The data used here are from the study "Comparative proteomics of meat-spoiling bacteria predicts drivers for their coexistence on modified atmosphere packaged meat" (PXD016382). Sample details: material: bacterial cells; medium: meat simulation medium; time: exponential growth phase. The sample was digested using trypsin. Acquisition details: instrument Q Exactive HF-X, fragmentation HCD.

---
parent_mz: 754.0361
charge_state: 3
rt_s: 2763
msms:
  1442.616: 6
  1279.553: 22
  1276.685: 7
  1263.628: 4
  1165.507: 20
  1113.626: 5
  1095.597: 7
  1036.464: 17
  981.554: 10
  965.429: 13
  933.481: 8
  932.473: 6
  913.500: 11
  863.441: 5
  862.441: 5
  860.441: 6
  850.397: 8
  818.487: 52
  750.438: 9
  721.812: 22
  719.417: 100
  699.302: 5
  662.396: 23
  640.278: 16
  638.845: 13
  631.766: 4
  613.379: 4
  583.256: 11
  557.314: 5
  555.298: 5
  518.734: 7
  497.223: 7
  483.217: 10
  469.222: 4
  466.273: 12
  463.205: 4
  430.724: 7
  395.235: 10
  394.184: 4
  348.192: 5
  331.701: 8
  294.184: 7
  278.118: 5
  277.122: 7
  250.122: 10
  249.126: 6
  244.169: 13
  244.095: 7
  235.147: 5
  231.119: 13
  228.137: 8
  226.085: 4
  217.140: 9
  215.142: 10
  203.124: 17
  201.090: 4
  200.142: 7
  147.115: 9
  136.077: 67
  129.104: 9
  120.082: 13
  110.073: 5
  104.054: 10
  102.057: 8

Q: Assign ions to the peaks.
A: [(147.115, "y1"), (294.184, "y2"), (395.235, "y3"), (466.273, "y4"), (662.396, "y6"), (331.701, "y6^2"), (719.417, "y7"), (818.487, "y8"), (981.554, "y9"), (1095.597, "y10"), (497.223, "b4"), (850.397, "b7"), (965.429, "b8"), (483.217, "b8^2"), (1036.464, "b9"), (518.734, "b9^2"), (1165.507, "b10"), (583.256, "b10^2"), (1279.553, "b11"), (640.278, "b11^2"), (1442.616, "b12"), (721.812, "b12^2"), (129.104, "y1-18"), (631.766, "b11-17^2"), (217.140, "a2"), (201.090, "int AE"), (244.095, "int QD"), (249.126, "int TF"), (250.122, "int NY-28"), (278.118, "int NY"), (102.057, "E immonium"), (104.054, "M immonium"), (110.073, "H immonium"), (120.082, "F immonium"), (136.077, "Y immonium")]

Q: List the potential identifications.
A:
  MIDHPQQDAENYVGPVATFK (almost certain, 99%)
Probably co-isolated: MVYSLYHALNAPK/2 at m/z 753.90, with b2 231.119, y2 244.169, b3 394.184, y6 613.379, y7 750.438, y8 913.500, y10 1113.626, b11 1263.628, y11 1276.685